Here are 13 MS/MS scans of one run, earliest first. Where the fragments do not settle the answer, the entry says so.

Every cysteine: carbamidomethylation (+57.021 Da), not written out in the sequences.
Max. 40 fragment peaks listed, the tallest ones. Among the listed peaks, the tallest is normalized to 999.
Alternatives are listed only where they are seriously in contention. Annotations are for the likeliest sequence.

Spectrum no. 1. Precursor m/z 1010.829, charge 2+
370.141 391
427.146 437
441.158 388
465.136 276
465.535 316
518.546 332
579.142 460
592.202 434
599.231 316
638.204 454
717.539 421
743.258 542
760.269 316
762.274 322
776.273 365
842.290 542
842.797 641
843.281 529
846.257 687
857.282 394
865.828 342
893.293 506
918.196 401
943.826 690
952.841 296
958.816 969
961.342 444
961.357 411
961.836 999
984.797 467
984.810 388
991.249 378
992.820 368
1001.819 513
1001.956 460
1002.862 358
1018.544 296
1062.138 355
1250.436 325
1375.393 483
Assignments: none
Putative IDs: none found

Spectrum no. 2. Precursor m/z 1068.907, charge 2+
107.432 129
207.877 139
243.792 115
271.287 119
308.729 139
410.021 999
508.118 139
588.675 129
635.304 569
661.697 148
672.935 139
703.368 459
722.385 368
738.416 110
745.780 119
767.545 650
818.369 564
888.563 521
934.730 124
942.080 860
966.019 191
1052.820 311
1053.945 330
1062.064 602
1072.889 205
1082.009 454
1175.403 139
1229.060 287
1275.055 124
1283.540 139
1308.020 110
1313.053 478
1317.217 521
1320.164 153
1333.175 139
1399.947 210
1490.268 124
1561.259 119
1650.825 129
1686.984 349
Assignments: none
Putative IDs: no confident match

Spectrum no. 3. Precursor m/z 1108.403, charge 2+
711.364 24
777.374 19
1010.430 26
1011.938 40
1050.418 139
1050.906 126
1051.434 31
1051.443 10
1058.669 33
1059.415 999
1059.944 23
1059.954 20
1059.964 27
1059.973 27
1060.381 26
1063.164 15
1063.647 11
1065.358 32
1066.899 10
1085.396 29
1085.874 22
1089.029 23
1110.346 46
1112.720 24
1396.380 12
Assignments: none
Putative IDs: no peptide assigned

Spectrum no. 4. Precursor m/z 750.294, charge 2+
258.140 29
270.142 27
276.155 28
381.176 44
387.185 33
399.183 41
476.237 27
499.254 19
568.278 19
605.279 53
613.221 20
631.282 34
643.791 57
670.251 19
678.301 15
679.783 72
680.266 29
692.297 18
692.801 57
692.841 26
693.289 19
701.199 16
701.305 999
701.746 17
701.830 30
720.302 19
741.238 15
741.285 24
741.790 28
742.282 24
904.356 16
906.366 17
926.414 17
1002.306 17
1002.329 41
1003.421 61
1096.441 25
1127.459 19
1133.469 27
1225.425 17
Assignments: none
Putative IDs: no confident match

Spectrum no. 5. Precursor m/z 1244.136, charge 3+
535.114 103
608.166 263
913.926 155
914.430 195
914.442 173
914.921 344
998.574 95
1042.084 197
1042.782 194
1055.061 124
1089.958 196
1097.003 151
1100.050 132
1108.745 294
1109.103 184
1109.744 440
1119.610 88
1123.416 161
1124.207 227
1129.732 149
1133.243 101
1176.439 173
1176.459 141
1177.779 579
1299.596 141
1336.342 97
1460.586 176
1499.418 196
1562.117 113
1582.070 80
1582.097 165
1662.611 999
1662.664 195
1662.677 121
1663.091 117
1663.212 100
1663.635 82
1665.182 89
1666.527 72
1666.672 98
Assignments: none
Putative IDs: no confident match

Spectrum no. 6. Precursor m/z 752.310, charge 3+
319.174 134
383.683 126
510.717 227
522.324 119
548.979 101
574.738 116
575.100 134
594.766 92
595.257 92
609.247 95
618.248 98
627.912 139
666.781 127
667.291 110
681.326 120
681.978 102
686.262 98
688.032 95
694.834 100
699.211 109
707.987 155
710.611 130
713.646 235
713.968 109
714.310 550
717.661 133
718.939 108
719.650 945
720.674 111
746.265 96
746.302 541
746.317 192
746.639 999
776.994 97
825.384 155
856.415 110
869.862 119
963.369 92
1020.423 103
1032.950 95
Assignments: 319.17: y3, 510.72: y9²⁺, 574.74: y10²⁺, 609.25: b11-H2O²⁺, 618.25: b11²⁺, 666.78: y12²⁺, 719.65: p-H3PO4³⁺, 746.30: p-H2O³⁺, 746.64: p-NH3³⁺, 825.38: b8-H3PO4, 963.37: y17²⁺, 1020.42: b9
Putative IDs:
- ESLSTHTS(+79.97)PSQSPNS(+79.97)VHGSR (very low, 20%)
- ESLS(+79.97)THTSPSQSPNS(+79.97)VHGSR (very low, 15%)
- ESLSTHTS(+79.97)PSQS(+79.97)PNSVHGSR (very low, 15%)
- ESLS(+79.97)THTSPSQS(+79.97)PNSVHGSR (very low, 10%)

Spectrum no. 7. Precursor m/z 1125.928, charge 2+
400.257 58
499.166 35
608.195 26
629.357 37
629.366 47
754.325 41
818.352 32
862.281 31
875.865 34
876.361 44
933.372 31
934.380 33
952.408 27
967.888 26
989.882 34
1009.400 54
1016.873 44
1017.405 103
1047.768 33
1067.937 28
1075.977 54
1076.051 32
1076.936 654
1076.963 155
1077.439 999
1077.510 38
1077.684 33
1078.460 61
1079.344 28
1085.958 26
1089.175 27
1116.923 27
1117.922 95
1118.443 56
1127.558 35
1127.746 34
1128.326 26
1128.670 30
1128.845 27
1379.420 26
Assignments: none
Putative IDs: unidentified

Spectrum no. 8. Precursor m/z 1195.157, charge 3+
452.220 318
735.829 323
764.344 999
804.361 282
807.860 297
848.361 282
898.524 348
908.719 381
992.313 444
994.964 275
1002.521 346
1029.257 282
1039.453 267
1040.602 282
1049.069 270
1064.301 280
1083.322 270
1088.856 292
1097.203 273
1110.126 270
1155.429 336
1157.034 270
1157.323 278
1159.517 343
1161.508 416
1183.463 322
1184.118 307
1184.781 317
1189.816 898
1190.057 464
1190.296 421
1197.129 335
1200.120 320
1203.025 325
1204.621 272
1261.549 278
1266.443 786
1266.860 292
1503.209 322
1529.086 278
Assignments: 452.22: y4, 735.83: y14²⁺, 764.34: y15²⁺, 807.86: y16²⁺, 1159.52: y23²⁺, 1203.03: y24²⁺, 1266.44: b11
Putative IDs:
- QGGY(+79.97)SQSNYNSPGSGQNYSGPPSSYQSSQGGYGR (very low, 30%)
- QGGYSQSNY(+79.97)NSPGSGQNYSGPPSSYQSSQGGYGR (very low, 25%)

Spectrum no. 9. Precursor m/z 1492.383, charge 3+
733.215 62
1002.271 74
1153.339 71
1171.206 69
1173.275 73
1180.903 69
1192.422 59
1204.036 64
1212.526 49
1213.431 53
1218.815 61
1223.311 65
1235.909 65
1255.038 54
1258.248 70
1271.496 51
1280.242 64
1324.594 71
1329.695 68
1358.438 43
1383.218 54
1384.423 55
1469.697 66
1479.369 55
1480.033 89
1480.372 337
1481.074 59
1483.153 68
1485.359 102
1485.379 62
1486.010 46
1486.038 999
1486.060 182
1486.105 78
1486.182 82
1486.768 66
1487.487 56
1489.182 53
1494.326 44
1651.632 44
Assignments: none
Putative IDs: no confident match

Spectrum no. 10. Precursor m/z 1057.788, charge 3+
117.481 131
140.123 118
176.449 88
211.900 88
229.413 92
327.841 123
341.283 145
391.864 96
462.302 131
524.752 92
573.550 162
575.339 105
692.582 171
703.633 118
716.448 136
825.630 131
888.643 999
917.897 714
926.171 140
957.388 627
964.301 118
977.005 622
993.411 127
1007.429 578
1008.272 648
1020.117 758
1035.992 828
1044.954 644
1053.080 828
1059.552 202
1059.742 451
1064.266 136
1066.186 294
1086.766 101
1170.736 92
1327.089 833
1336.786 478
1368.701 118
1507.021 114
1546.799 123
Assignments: none
Putative IDs: no confident match

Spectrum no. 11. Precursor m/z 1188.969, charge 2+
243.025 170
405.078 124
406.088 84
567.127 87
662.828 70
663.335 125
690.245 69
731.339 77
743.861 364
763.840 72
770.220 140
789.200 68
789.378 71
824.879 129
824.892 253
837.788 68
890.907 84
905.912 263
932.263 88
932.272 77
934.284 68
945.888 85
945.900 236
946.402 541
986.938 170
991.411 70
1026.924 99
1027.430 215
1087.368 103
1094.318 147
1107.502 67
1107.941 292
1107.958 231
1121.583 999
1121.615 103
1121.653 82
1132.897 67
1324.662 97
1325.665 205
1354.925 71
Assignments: none
Putative IDs: no peptide assigned

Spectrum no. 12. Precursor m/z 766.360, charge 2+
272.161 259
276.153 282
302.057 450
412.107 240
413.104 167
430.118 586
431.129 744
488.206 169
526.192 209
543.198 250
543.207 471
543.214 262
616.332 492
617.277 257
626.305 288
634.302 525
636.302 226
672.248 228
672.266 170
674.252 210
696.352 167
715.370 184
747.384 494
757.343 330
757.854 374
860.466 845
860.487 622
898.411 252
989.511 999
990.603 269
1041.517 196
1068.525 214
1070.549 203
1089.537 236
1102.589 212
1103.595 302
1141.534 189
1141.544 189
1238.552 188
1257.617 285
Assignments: none
Putative IDs: unassigned

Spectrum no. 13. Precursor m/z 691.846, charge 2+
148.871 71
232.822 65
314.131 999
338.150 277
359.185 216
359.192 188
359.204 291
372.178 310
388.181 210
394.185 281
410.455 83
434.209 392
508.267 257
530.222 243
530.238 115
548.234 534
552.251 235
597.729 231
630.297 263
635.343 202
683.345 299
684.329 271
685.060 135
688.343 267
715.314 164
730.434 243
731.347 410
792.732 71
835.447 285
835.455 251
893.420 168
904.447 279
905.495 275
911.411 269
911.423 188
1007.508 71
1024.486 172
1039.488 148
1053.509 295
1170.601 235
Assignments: none
Putative IDs: none found

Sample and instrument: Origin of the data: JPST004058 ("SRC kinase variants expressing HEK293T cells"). Species of origin: Homo sapiens. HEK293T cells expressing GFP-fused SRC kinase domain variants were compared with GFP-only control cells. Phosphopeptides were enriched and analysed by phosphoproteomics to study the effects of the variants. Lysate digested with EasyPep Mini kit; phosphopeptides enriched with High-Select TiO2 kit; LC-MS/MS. Experimental condition: strain: HEK293T; material: cell lysate; extract: TiO2 phosphopeptide enrichment. Digestion: trypsin.